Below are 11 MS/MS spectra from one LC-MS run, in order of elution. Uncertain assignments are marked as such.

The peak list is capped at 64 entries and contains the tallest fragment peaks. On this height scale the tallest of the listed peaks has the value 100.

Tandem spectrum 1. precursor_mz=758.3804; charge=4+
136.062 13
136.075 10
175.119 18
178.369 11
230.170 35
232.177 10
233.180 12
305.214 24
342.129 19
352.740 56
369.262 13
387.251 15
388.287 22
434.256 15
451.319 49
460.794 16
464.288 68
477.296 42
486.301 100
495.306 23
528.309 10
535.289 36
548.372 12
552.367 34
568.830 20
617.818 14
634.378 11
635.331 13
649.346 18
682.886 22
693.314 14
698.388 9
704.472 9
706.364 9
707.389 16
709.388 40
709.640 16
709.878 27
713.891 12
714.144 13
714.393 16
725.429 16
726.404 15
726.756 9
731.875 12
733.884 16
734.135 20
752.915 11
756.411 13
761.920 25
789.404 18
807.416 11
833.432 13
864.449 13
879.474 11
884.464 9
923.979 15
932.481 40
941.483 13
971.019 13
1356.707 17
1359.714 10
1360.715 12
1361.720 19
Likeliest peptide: [TMTpro]-K[TMTpro]NS[Phospho]TDLDSAPEDPTS[Phospho]PK[TMTpro]R - 0.95
Calculated monoisotopic mass: 3029.4930 Da; Bond coverage: 6 of 17; Precursor neutral mass: 3029.492 Da
Annotation:
136.062 13 n/a
136.075 10 n/a
175.119 18 y1
178.369 11 n/a
230.170 35 n/a
232.177 10 n/a
233.180 12 n/a
305.214 24 cleaved tag
342.129 19 internal-PED
352.740 56 y3^2
369.262 13 b1^2
387.251 15 y4-98^2
388.287 22 n/a
434.256 15 n/a
451.319 49 n/a
460.794 16 b3-98^2
464.288 68 n/a
477.296 42 n/a
486.301 100 y6-98^2
495.306 23 n/a
528.309 10 n/a
535.289 36 y6^2
548.372 12 n/a
552.367 34 n/a
568.830 20 b5-98^2
617.818 14 b5^2
634.378 11 n/a
635.331 13 n/a
649.346 18 n/a
682.886 22 b7-98^2
693.314 14 n/a
698.388 9 n/a
704.472 9 y3
706.364 9 n/a
707.389 16 n/a
709.388 40 n/a
709.640 16 n/a
709.878 27 n/a
713.891 12 n/a
714.144 13 n/a
714.393 16 n/a
725.429 16 n/a
726.404 15 b8-98^2
726.756 9 n/a
731.875 12 b7^2
733.884 16 precursor-98^4
734.135 20 precursor-98^4+i
752.915 11 n/a
756.411 13 n/a
761.920 25 b9-98^2
789.404 18 n/a
807.416 11 n/a
833.432 13 n/a
864.449 13 n/a
879.474 11 n/a
884.464 9 n/a
923.979 15 n/a
932.481 40 b12-98^2
941.483 13 n/a
971.019 13 n/a
1356.707 17 n/a
1359.714 10 n/a
1360.715 12 n/a
1361.720 19 n/a

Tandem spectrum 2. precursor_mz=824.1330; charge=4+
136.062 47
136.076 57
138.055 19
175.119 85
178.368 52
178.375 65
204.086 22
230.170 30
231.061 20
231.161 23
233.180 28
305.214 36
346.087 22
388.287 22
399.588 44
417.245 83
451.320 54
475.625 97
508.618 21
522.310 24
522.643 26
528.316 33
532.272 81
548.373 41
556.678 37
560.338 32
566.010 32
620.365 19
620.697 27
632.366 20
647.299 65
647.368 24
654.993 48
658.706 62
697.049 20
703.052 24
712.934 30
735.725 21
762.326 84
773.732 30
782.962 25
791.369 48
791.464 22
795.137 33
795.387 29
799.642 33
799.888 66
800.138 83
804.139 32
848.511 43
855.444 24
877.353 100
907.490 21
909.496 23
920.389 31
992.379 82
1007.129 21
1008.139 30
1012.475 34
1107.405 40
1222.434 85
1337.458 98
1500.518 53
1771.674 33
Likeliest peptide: [TMTpro]-RPHK[TMTpro]S[Phospho]LDGTLYDDDDDDDDIER - 0.98
Calculated monoisotopic mass: 3292.5018 Da; Bond coverage: 13 of 21; Precursor neutral mass: 3292.503 Da
Annotation:
136.062 47 n/a
136.076 57 Y immonium
138.055 19 n/a
175.119 85 y1
178.368 52 n/a
178.375 65 n/a
204.086 22 n/a
230.170 30 n/a
231.061 20 n/a
231.161 23 b1^2
233.180 28 n/a
305.214 36 cleaved tag
346.087 22 internal-DDD
388.287 22 n/a
399.588 44 n/a
417.245 83 y3
451.320 54 n/a
475.625 97 n/a
508.618 21 n/a
522.310 24 n/a
522.643 26 n/a
528.316 33 n/a
532.272 81 y4
548.373 41 n/a
556.678 37 n/a
560.338 32 n/a
566.010 32 n/a
620.365 19 n/a
620.697 27 n/a
632.366 20 n/a
647.299 65 y5
647.368 24 n/a
654.993 48 n/a
658.706 62 n/a
697.049 20 n/a
703.052 24 n/a
712.934 30 b7-98^2
735.725 21 n/a
762.326 84 y6
773.732 30 n/a
782.962 25 n/a
791.369 48 n/a
791.464 22 n/a
795.137 33 n/a
795.387 29 n/a
799.642 33 precursor-98^4
799.888 66 precursor-98^4+i
800.138 83 precursor-98^4+2i
804.139 32 n/a
848.511 43 b10-98^2
855.444 24 n/a
877.353 100 y7
907.490 21 n/a
909.496 23 n/a
920.389 31 n/a
992.379 82 y8
1007.129 21 n/a
1008.139 30 n/a
1012.475 34 n/a
1107.405 40 y9
1222.434 85 y10
1337.458 98 y11
1500.518 53 y12
1771.674 33 y15

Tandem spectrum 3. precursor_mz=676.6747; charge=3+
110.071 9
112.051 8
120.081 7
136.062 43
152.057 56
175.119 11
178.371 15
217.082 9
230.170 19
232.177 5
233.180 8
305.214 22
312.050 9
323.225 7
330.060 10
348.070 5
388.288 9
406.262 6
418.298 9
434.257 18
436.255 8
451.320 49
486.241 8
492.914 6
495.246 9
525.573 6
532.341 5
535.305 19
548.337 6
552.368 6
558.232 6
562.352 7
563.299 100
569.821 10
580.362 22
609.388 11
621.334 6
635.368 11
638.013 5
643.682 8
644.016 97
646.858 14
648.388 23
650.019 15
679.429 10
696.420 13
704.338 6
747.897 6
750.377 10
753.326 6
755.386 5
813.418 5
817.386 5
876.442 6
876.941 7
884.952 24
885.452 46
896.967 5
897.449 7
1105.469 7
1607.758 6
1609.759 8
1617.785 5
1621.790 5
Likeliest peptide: [TMTpro]-MGQEFVES[Phospho]K[TMTpro]ER - 0.99
Calculated monoisotopic mass: 2027.0044 Da; Bond coverage: 5 of 10; Precursor neutral mass: 2027.002 Da
Annotation:
110.071 9 n/a
112.051 8 n/a
120.081 7 F immonium
136.062 43 n/a
152.057 56 n/a
175.119 11 y1
178.371 15 n/a
217.082 9 n/a
230.170 19 n/a
232.177 5 n/a
233.180 8 n/a
305.214 22 cleaved tag
312.050 9 n/a
323.225 7 n/a
330.060 10 n/a
348.070 5 n/a
388.288 9 n/a
406.262 6 n/a
418.298 9 n/a
434.257 18 n/a
436.255 8 b1
451.320 49 n/a
486.241 8 n/a
492.914 6 n/a
495.246 9 n/a
525.573 6 n/a
532.341 5 n/a
535.305 19 n/a
548.337 6 n/a
552.368 6 n/a
558.232 6 n/a
562.352 7 n/a
563.299 100 n/a
569.821 10 n/a
580.362 22 n/a
609.388 11 n/a
621.334 6 b3
635.368 11 n/a
638.013 5 n/a
643.682 8 n/a
644.016 97 precursor-98^3
646.858 14 n/a
648.388 23 n/a
650.019 15 n/a
679.429 10 n/a
696.420 13 n/a
704.338 6 n/a
747.897 6 y10-98^2
750.377 10 b4
753.326 6 n/a
755.386 5 n/a
813.418 5 n/a
817.386 5 n/a
876.442 6 n/a
876.941 7 n/a
884.952 24 n/a
885.452 46 y4-18
896.967 5 n/a
897.449 7 b5
1105.469 7 n/a
1607.758 6 n/a
1609.759 8 n/a
1617.785 5 n/a
1621.790 5 n/a

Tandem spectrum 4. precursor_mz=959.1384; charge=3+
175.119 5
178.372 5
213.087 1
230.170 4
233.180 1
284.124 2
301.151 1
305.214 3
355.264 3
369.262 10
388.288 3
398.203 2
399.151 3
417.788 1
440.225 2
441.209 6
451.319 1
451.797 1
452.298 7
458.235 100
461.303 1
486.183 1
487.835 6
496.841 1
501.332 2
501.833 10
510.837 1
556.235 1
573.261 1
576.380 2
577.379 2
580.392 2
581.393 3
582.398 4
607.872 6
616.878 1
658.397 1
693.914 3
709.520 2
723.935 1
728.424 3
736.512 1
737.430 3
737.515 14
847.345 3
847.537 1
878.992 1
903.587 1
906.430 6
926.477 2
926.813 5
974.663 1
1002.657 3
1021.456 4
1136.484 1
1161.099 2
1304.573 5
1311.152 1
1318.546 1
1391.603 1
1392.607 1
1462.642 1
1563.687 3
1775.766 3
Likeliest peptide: [TMTpro]-K[TMTpro]PS[Phospho]VPDTASPADDSFVDPGER - 0.99
Calculated monoisotopic mass: 2874.3934 Da; Bond coverage: 13 of 20; Precursor neutral mass: 2874.393 Da
Annotation:
175.119 5 y1
178.372 5 n/a
213.087 1 internal-PD
230.170 4 n/a
233.180 1 n/a
284.124 2 internal-PAD
301.151 1 n/a
305.214 3 cleaved tag
355.264 3 n/a
369.262 10 b1^2
388.288 3 n/a
398.203 2 n/a
399.151 3 internal-PADD
417.788 1 b2^2
440.225 2 y4-18
441.209 6 y4-17
451.319 1 n/a
451.797 1 n/a
452.298 7 b3-98^2
458.235 100 y4
461.303 1 n/a
486.183 1 internal-PADDS
487.835 6 n/a
496.841 1 n/a
501.332 2 n/a
501.833 10 b4-98^2
510.837 1 n/a
556.235 1 y5-17
573.261 1 y5
576.380 2 n/a
577.379 2 n/a
580.392 2 n/a
581.393 3 n/a
582.398 4 n/a
607.872 6 b6-98^2
616.878 1 n/a
658.397 1 b7-98^2
693.914 3 b8-98^2
709.520 2 a1
723.935 1 n/a
728.424 3 n/a
736.512 1 n/a
737.430 3 b9-98^2
737.515 14 b1
847.345 3 n/a
847.537 1 n/a
878.992 1 b12-98^2
903.587 1 b3-98
906.430 6 y8
926.477 2 precursor-98^3
926.813 5 precursor-98^3+i
974.663 1 n/a
1002.657 3 b4-98
1021.456 4 y9
1136.484 1 y10
1161.099 2 n/a
1304.573 5 y12
1311.152 1 n/a
1318.546 1 n/a
1391.603 1 y13
1392.607 1 y13+i
1462.642 1 y14
1563.687 3 y15
1775.766 3 y17

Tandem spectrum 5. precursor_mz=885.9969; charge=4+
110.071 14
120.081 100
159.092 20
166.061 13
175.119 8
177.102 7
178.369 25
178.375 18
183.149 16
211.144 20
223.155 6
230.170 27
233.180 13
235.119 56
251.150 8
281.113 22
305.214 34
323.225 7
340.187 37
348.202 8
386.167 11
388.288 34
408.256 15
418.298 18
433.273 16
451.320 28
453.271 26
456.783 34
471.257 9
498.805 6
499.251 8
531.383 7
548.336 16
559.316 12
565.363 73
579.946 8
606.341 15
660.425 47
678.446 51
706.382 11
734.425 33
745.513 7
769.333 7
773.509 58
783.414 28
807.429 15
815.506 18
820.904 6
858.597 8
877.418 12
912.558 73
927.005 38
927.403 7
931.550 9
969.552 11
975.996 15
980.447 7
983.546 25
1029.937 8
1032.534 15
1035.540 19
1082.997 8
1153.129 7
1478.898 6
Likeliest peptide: [TMTpro]-QGS[Phospho]FTIDK[TMTpro]PSSNIPIELIPHINK[TMTpro] - 0.90; or [TMTpro]-QGSFT[Phospho]IDK[TMTpro]PSSNIPIELIPHINK[TMTpro] - 0.05
The fragments leave the site open.
Calculated monoisotopic mass: 3539.9575 Da; Bond coverage: 9 of 22; Precursor neutral mass: 3539.958 Da
Annotation under the best match:
110.071 14 H immonium
120.081 100 F immonium
159.092 20 n/a
166.061 13 n/a
175.119 8 n/a
177.102 7 n/a
178.369 25 n/a
178.375 18 n/a
183.149 16 internal-IP-28
211.144 20 internal-IP
223.155 6 internal-HI-28
230.170 27 n/a
233.180 13 n/a
235.119 56 internal-PH
251.150 8 internal-HI
281.113 22 n/a
305.214 34 cleaved tag
323.225 7 n/a
340.187 37 internal-PIE
348.202 8 internal-IPH
386.167 11 internal-PSSN
388.288 34 n/a
408.256 15 y4^2
418.298 18 n/a
433.273 16 b1
451.320 28 y1
453.271 26 internal-IPIE
456.783 34 y5^2
471.257 9 n/a
498.805 6 n/a
499.251 8 internal-PSSNI
531.383 7 n/a
548.336 16 y2-17
559.316 12 b3-98
565.363 73 y2
579.946 8 n/a
606.341 15 n/a
660.425 47 n/a
678.446 51 y3
706.382 11 b4-98
734.425 33 b8-98^2
745.513 7 n/a
769.333 7 n/a
773.509 58 n/a
783.414 28 b8^2
807.429 15 b5-98
815.506 18 y4
820.904 6 n/a
858.597 8 n/a
877.418 12 n/a
912.558 73 y5
927.005 38 b12-98^2
927.403 7 n/a
931.550 9 n/a
969.552 11 n/a
975.996 15 b12^2
980.447 7 n/a
983.546 25 b13-98^2
1029.937 8 n/a
1032.534 15 b13^2
1035.540 19 b7-98
1082.997 8 n/a
1153.129 7 b16-98^2
1478.898 6 n/a

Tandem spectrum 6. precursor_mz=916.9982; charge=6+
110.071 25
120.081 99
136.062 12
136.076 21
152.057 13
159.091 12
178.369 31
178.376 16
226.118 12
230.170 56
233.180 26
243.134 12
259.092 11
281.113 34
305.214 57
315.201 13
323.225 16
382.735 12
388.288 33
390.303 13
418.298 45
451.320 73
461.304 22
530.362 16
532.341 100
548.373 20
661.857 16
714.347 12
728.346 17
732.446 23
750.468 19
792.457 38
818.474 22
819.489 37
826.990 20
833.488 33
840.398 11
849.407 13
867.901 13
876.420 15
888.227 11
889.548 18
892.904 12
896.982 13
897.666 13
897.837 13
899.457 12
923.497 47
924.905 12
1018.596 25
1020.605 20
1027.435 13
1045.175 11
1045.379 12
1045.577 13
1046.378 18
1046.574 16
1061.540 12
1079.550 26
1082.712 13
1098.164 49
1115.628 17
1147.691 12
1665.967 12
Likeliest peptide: [TMTpro]-INPYMSS[Phospho]PC[Carbamidomethyl]HIEMILTEK[TMTpro]EQIVPK[TMTpro]PEEEVAQK[TMTpro]K[TMTpro] - 0.75; or [TMTpro]-INPYMS[Phospho]SPC[Carbamidomethyl]HIEMILTEK[TMTpro]EQIVPK[TMTpro]PEEEVAQK[TMTpro]K[TMTpro] - 0.10
The fragments leave the site open.
Precursor neutral mass: 5495.946 Da
Annotation under the best match:
110.071 25 H immonium
120.081 99 n/a
136.062 12 n/a
136.076 21 Y immonium
152.057 13 n/a
159.091 12 n/a
178.369 31 n/a
178.376 16 n/a
226.118 12 n/a
230.170 56 n/a
233.180 26 n/a
243.134 12 n/a
259.092 11 n/a
281.113 34 n/a
305.214 57 cleaved tag
315.201 13 n/a
323.225 16 n/a
382.735 12 n/a
388.288 33 n/a
390.303 13 a1
418.298 45 b1
451.320 73 y1
461.304 22 n/a
530.362 16 n/a
532.341 100 b2
548.373 20 n/a
661.857 16 n/a
714.347 12 n/a
728.346 17 n/a
732.446 23 y11^3
750.468 19 n/a
792.457 38 b4
818.474 22 n/a
819.489 37 n/a
826.990 20 n/a
833.488 33 y9^2
840.398 11 n/a
849.407 13 n/a
867.901 13 n/a
876.420 15 n/a
888.227 11 n/a
889.548 18 n/a
892.904 12 n/a
896.982 13 n/a
897.666 13 n/a
897.837 13 n/a
899.457 12 n/a
923.497 47 b5
924.905 12 n/a
1018.596 25 n/a
1020.605 20 n/a
1027.435 13 n/a
1045.175 11 n/a
1045.379 12 n/a
1045.577 13 n/a
1046.378 18 n/a
1046.574 16 n/a
1061.540 12 n/a
1079.550 26 b7-98
1082.712 13 y4
1098.164 49 y11^2
1115.628 17 n/a
1147.691 12 y12^2
1665.967 12 y9

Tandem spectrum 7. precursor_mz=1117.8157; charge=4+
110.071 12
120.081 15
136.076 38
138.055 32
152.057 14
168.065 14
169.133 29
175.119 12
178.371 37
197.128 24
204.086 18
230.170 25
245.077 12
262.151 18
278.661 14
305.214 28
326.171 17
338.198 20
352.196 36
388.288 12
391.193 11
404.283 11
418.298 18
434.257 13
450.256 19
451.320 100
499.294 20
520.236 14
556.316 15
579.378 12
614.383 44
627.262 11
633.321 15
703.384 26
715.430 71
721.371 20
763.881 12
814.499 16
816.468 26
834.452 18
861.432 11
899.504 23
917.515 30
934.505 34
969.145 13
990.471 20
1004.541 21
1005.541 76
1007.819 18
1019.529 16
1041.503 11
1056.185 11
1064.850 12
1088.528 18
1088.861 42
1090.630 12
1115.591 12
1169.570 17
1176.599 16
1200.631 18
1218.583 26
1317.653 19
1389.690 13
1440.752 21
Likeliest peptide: [TMTpro]-GHGFITPADGGPDIFLHISDVEGEYVPVEGDEVTYK[TMTpro] - 0.90
Calculated monoisotopic mass: 4467.2408 Da; Bond coverage: 14 of 35; Precursor neutral mass: 4467.234 Da
Annotation:
110.071 12 H immonium
120.081 15 F immonium
136.076 38 Y immonium
138.055 32 n/a
152.057 14 n/a
168.065 14 n/a
169.133 29 internal-VP-28
175.119 12 n/a
178.371 37 n/a
197.128 24 internal-VP
204.086 18 n/a
230.170 25 n/a
245.077 12 internal-DE
262.151 18 n/a
278.661 14 b3^2
305.214 28 cleaved tag
326.171 17 internal-PDI
338.198 20 n/a
352.196 36 b4^2
388.288 12 n/a
391.193 11 n/a
404.283 11 n/a
418.298 18 n/a
434.257 13 n/a
450.256 19 b6-18^2
451.320 100 y1
499.294 20 b2
520.236 14 n/a
556.316 15 b3
579.378 12 n/a
614.383 44 y2
627.262 11 internal-PVEGDE
633.321 15 n/a
703.384 26 b4
715.430 71 y3
721.371 20 n/a
763.881 12 b13^2
814.499 16 y4
816.468 26 b5
834.452 18 n/a
861.432 11 n/a
899.504 23 b6-18
917.515 30 b6
934.505 34 n/a
969.145 13 n/a
990.471 20 n/a
1004.541 21 n/a
1005.541 76 n/a
1007.819 18 n/a
1019.529 16 n/a
1041.503 11 n/a
1056.185 11 n/a
1064.850 12 n/a
1088.528 18 n/a
1088.861 42 n/a
1090.630 12 n/a
1115.591 12 y7
1169.570 17 n/a
1176.599 16 b20^2
1200.631 18 b9
1218.583 26 n/a
1317.653 19 n/a
1389.690 13 n/a
1440.752 21 y10

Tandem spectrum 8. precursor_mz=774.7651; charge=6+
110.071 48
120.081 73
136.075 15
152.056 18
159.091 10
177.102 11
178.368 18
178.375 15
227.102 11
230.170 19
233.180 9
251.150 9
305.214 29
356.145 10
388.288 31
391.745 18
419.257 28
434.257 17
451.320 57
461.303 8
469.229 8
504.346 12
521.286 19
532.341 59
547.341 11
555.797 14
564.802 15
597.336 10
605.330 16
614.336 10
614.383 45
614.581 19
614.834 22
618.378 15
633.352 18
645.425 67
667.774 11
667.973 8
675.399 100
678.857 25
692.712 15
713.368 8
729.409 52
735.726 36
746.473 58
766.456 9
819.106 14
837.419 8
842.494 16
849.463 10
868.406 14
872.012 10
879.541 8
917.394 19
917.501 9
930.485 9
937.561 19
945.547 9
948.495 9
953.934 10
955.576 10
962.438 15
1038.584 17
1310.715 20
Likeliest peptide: [TMTpro]-NIIHGSDSVESAEK[TMTpro]EIHLWFK[TMTpro]PEELIDYK[TMTpro] - 0.99
Calculated monoisotopic mass: 4642.5429 Da; Bond coverage: 19 of 28; Precursor neutral mass: 4642.547 Da
Annotation:
110.071 48 H immonium
120.081 73 F immonium
136.075 15 Y immonium
152.056 18 n/a
159.091 10 W immonium
177.102 11 n/a
178.368 18 n/a
178.375 15 n/a
227.102 11 internal-PE
230.170 19 n/a
233.180 9 n/a
251.150 9 internal-IH
305.214 29 cleaved tag
356.145 10 internal-PEE
388.288 31 n/a
391.745 18 b4^2
419.257 28 b1
434.257 17 n/a
451.320 57 y1
461.303 8 n/a
469.229 8 internal-PEEL
504.346 12 a2
521.286 19 b7^2
532.341 59 b2
547.341 11 n/a
555.797 14 b8-18^2
564.802 15 b8^2
597.336 10 n/a
605.330 16 b9-18^2
614.336 10 b9^2
614.383 45 y2
614.581 19 n/a
614.834 22 n/a
618.378 15 n/a
633.352 18 n/a
645.425 67 b3
667.774 11 n/a
667.973 8 n/a
675.399 100 n/a
678.857 25 b10^2
692.712 15 b14^3
713.368 8 b11-18^2
729.409 52 y3
735.726 36 b15^3
746.473 58 n/a
766.456 9 internal-WFK[TMTpro]
819.106 14 b17^3
837.419 8 n/a
842.494 16 y4
849.463 10 n/a
868.406 14 n/a
872.012 10 y9^2
879.541 8 internal-LWFK[TMTpro]
917.394 19 n/a
917.501 9 n/a
930.485 9 n/a
937.561 19 y5-18
945.547 9 y10^2
948.495 9 n/a
953.934 10 n/a
955.576 10 y5
962.438 15 n/a
1038.584 17 n/a
1310.715 20 y8

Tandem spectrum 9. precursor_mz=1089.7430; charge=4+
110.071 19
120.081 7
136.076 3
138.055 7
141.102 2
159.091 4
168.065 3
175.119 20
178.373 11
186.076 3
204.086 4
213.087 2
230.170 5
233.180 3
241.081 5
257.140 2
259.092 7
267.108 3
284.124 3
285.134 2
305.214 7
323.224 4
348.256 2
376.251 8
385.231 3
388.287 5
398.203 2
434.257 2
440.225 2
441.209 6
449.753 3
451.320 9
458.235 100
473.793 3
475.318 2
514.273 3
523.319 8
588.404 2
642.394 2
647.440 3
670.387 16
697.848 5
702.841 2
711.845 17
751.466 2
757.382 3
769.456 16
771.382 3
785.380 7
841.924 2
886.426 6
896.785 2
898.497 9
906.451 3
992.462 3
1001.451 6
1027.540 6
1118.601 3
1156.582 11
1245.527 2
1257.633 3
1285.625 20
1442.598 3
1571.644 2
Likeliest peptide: [TMTpro]-AFFVEEEEHFLQEAEK[TMTpro]DEGAS[Phospho]EDDELADPADR - 0.99
Calculated monoisotopic mass: 4354.9564 Da; Bond coverage: 17 of 31; Precursor neutral mass: 4354.943 Da
Annotation:
110.071 19 H immonium
120.081 7 F immonium
136.076 3 n/a
138.055 7 n/a
141.102 2 n/a
159.091 4 n/a
168.065 3 n/a
175.119 20 y1
178.373 11 n/a
186.076 3 n/a
204.086 4 n/a
213.087 2 internal-DP
230.170 5 n/a
233.180 3 n/a
241.081 5 internal-EE-18
257.140 2 internal-HF-28
259.092 7 internal-EE
267.108 3 internal-EH
284.124 3 internal-ADP
285.134 2 internal-HF
305.214 7 cleaved tag
323.224 4 n/a
348.256 2 a1
376.251 8 b1
385.231 3 n/a
388.287 5 n/a
398.203 2 n/a
434.257 2 n/a
440.225 2 y4-18
441.209 6 y4-17
449.753 3 n/a
451.320 9 n/a
458.235 100 y4
473.793 3 n/a
475.318 2 n/a
514.273 3 n/a
523.319 8 b2
588.404 2 n/a
642.394 2 a3
647.440 3 n/a
670.387 16 b3
697.848 5 n/a
702.841 2 b9-18^2
711.845 17 b9^2
751.466 2 n/a
757.382 3 y7
769.456 16 b4
771.382 3 n/a
785.380 7 b10^2
841.924 2 b11^2
886.426 6 y8
896.785 2 n/a
898.497 9 b5
906.451 3 n/a
992.462 3 n/a
1001.451 6 y9
1027.540 6 b6
1118.601 3 n/a
1156.582 11 b7
1245.527 2 y11
1257.633 3 a8
1285.625 20 b8
1442.598 3 y14-98
1571.644 2 y15-98

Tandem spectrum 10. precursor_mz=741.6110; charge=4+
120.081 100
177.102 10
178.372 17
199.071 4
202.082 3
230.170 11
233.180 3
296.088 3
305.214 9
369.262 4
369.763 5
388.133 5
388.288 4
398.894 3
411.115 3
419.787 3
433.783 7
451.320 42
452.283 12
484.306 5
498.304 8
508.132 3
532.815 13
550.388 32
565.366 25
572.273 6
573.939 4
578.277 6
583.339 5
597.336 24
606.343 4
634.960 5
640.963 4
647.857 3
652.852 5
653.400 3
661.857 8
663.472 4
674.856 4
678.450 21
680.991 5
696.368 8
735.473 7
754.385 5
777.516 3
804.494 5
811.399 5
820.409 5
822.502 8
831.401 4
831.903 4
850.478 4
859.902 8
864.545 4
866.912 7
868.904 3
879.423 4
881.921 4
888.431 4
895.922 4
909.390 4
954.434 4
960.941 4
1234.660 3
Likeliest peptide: [TMTpro]-FIIGSVS[Phospho]EDNS[Phospho]EDEISNLVK[TMTpro] - 0.90; or [TMTpro]-FIIGS[Phospho]VSEDNS[Phospho]EDEISNLVK[TMTpro] - 0.05
The fragments leave the site open.
Calculated monoisotopic mass: 2962.4111 Da; Bond coverage: 10 of 19; Precursor neutral mass: 2962.415 Da
Annotation under the best match:
120.081 100 F immonium
177.102 10 n/a
178.372 17 n/a
199.071 4 n/a
202.082 3 internal-SN
230.170 11 n/a
233.180 3 n/a
296.088 3 n/a
305.214 9 cleaved tag
369.262 4 n/a
369.763 5 n/a
388.133 5 n/a
388.288 4 n/a
398.894 3 n/a
411.115 3 n/a
419.787 3 n/a
433.783 7 n/a
451.320 42 y1
452.283 12 b1
484.306 5 n/a
498.304 8 n/a
508.132 3 n/a
532.815 13 n/a
550.388 32 y2
565.366 25 b2
572.273 6 n/a
573.939 4 n/a
578.277 6 n/a
583.339 5 n/a
597.336 24 n/a
606.343 4 n/a
634.960 5 n/a
640.963 4 n/a
647.857 3 n/a
652.852 5 n/a
653.400 3 n/a
661.857 8 n/a
663.472 4 y3
674.856 4 n/a
678.450 21 b3
680.991 5 n/a
696.368 8 n/a
735.473 7 b4
754.385 5 n/a
777.516 3 y4
804.494 5 b5-18
811.399 5 n/a
820.409 5 n/a
822.502 8 b5
831.401 4 n/a
831.903 4 n/a
850.478 4 n/a
859.902 8 n/a
864.545 4 y5
866.912 7 n/a
868.904 3 n/a
879.423 4 n/a
881.921 4 n/a
888.431 4 n/a
895.922 4 n/a
909.390 4 n/a
954.434 4 n/a
960.941 4 n/a
1234.660 3 b9-98

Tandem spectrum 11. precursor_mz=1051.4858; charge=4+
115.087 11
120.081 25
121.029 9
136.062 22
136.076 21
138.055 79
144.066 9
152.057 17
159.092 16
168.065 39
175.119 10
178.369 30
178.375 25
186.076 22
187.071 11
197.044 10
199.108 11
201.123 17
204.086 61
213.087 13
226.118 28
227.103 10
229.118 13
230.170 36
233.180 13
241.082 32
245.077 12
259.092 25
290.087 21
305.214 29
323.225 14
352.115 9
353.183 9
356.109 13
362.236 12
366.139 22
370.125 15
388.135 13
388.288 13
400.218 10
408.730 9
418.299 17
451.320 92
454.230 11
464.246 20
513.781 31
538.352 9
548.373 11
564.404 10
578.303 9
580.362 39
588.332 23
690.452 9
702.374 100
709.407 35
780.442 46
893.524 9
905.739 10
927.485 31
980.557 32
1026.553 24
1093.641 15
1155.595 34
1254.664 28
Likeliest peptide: [TMTpro]-GPENPQVEVLS[Phospho]EEEGEEEEEEEDILSLAEEK[TMTpro] - 0.90
Calculated monoisotopic mass: 4201.9336 Da; Bond coverage: 14 of 30; Precursor neutral mass: 4201.914 Da
Annotation:
115.087 11 n/a
120.081 25 n/a
121.029 9 n/a
136.062 22 n/a
136.076 21 n/a
138.055 79 n/a
144.066 9 n/a
152.057 17 n/a
159.092 16 n/a
168.065 39 n/a
175.119 10 n/a
178.369 30 n/a
178.375 25 n/a
186.076 22 n/a
187.071 11 n/a
197.044 10 n/a
199.108 11 n/a
201.123 17 n/a
204.086 61 n/a
213.087 13 n/a
226.118 28 n/a
227.103 10 n/a
229.118 13 n/a
230.170 36 n/a
233.180 13 n/a
241.082 32 n/a
245.077 12 n/a
259.092 25 n/a
290.087 21 n/a
305.214 29 cleaved tag
323.225 14 n/a
352.115 9 n/a
353.183 9 n/a
356.109 13 n/a
362.236 12 b1
366.139 22 n/a
370.125 15 internal-EEE-18
388.135 13 internal-EEE
388.288 13 n/a
400.218 10 n/a
408.730 9 n/a
418.299 17 n/a
451.320 92 y1
454.230 11 internal-PQVE
464.246 20 n/a
513.781 31 n/a
538.352 9 n/a
548.373 11 n/a
564.404 10 n/a
578.303 9 n/a
580.362 39 y2
588.332 23 b3
690.452 9 n/a
702.374 100 b4
709.407 35 y3
780.442 46 y4
893.524 9 y5
905.739 10 n/a
927.485 31 b6
980.557 32 y6
1026.553 24 b7
1093.641 15 y7
1155.595 34 b8
1254.664 28 b9

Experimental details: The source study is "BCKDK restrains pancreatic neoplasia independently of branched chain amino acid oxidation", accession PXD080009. Sample organism: Mus musculus. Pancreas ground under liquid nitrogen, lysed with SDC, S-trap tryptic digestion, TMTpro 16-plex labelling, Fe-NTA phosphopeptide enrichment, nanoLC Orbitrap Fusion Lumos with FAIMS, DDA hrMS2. Cleaved with trypsin. Instrument: Orbitrap Fusion Lumos, HCD.